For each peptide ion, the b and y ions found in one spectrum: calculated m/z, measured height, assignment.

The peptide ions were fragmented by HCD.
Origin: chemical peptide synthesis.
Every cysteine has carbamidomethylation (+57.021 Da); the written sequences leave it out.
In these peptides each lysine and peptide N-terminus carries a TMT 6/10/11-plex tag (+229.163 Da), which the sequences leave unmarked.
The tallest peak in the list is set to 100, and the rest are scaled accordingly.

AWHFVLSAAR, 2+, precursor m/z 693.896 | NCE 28
175.119 77 y1
301.207 100 b1
317.193 9 y3
404.225 9 y4
435.745 27 b5++
487.287 66 b2
492.287 35 b6++
517.309 19 y5
535.803 23 b7++
543.796 10 y9++
606.840 15 b9++
616.378 29 y6
624.346 41 b3
763.446 54 y7
771.414 26 b4
870.482 30 b5
900.505 76 y8
983.566 19 b6
1086.584 69 y9
1212.673 38 b9

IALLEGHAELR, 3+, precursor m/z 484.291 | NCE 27
175.119 13 y1
288.203 57 y2
313.174 74 y5++
341.685 100 y6++
343.254 6 b1
406.206 25 y7++
414.291 26 b2
417.246 24 y3
462.749 14 y8++
482.295 58 b7++
488.283 95 y4
517.813 23 b8++
519.291 1 y9++
527.375 97 b3
554.809 5 y10++
582.335 54 b9++
625.342 21 y5
638.877 6 b10++
640.460 48 b4
682.363 44 y6
769.502 32 b5
811.406 24 y7
826.524 33 b6
924.490 3 y8

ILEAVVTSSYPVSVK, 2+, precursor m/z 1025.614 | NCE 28
343.254 45 b1
376.276 72 y1
456.338 31 b2
475.344 19 y2
562.376 44 y3
585.381 50 b3
656.418 49 b4
661.445 3 y4
755.486 81 b5
758.497 100 y5
854.555 67 b6
921.561 26 y6
955.603 32 b7
1008.593 24 y7
1042.635 11 b8
1095.625 23 y8
1129.667 8 b9
1196.672 34 y9
1292.730 7 b10
1295.741 25 y10
1394.809 8 y11
1465.846 6 y12
1488.851 4 b12
1594.889 3 y13
1674.952 1 b14
1707.973 3 y14

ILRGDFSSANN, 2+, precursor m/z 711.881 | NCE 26
133.061 8 y1
247.104 15 y2
343.254 12 b1
392.748 26 b5++
466.282 5 b6++
553.314 13 b8++
588.832 19 b9++
612.439 5 b3
639.273 11 y6
645.854 100 b10++
784.488 26 b5
931.556 5 b6
1018.588 7 b7
1080.507 13 y10
1105.620 10 b8
1176.657 22 b9
1290.700 7 b10

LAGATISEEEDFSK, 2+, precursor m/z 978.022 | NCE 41
343.254 100 b1
376.276 47 y1
414.291 56 b2
463.308 41 y2
471.313 63 b3
542.350 64 b4
610.376 57 y3
643.398 61 b5
725.403 15 y4
756.482 14 b6
843.514 10 b7
854.446 9 y5
972.556 7 b8
983.488 6 y6
1101.599 5 b9
1112.531 3 y7
1199.563 10 y8
1230.641 2 b10
1312.647 3 y9
1345.668 7 b11
1413.695 2 y10
1541.753 1 y12
1612.790 1 y13

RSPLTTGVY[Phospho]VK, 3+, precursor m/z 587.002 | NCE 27
193.639 5 b1++
237.155 12 b2++
342.224 43 b4++
376.276 59 y1
386.271 5 b1
392.748 61 b5++
409.225 23 y4++
437.735 30 y5++
443.271 80 b6++
471.782 70 b7++
473.303 8 b2
475.344 36 y2
488.259 19 y6++
521.316 100 b8++
642.831 41 b9++
643.852 19 y9++
683.440 4 b4
692.365 21 b10++
718.374 55 y3
784.488 8 b5
817.442 21 y4
874.464 30 y5
885.536 6 b6
942.557 6 b7
975.511 15 y6
1076.559 5 y7